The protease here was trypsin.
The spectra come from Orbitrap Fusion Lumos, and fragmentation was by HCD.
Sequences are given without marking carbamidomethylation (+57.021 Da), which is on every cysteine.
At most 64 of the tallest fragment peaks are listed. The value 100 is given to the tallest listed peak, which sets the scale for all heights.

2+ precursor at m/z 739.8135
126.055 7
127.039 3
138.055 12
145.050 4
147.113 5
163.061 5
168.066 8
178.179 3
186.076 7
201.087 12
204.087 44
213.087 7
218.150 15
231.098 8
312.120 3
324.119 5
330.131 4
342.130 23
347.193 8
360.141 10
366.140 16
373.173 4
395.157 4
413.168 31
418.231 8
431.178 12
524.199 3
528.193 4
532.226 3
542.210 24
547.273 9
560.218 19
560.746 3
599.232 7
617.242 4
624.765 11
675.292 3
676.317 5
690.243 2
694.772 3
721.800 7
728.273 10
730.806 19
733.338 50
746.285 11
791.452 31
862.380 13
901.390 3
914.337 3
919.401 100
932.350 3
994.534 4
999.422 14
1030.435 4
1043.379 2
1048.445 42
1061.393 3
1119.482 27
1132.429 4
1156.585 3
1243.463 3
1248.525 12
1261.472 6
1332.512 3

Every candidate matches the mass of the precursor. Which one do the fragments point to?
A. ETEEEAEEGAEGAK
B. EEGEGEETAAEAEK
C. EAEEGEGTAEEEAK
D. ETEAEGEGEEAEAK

Answer: D (ETEAEGEGEEAEAK). Tally of matched b and y ions: 10 for A, 7 for B, 10 for C and 25 for D.

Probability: 0.99
Marked peaks: [(147.11, "y1"), (201.09, "int EA"), (213.09, "b2-H2O"), (218.15, "y2"), (231.10, "b2"), (312.12, "int EAE-H2O"), (330.13, "int EAE"), (342.13, "b3-H2O"), (347.19, "y3"), (360.14, "b3"), (413.17, "b4-H2O"), (418.23, "y4"), (431.18, "b4"), (532.23, "a5"), (542.21, "b5-H2O"), (547.27, "y5"), (560.22, "b5"), (599.23, "b6-H2O"), (617.24, "b6"), (624.77, "y12++"), (675.29, "y13++"), (676.32, "y6"), (728.27, "b7-H2O"), (730.81, "parent-H2O++"), (733.34, "y7"), (746.29, "b7"), (862.38, "y8"), (901.39, "y9-H2O"), (914.34, "b9-H2O"), (919.40, "y9"), (932.35, "b9"), (1030.44, "y10-H2O"), (1043.38, "b10-H2O"), (1048.45, "y10"), (1061.39, "b10"), (1119.48, "y11"), (1132.43, "b11"), (1243.46, "b12-H2O"), (1248.53, "y12"), (1261.47, "b12"), (1332.51, "b13")]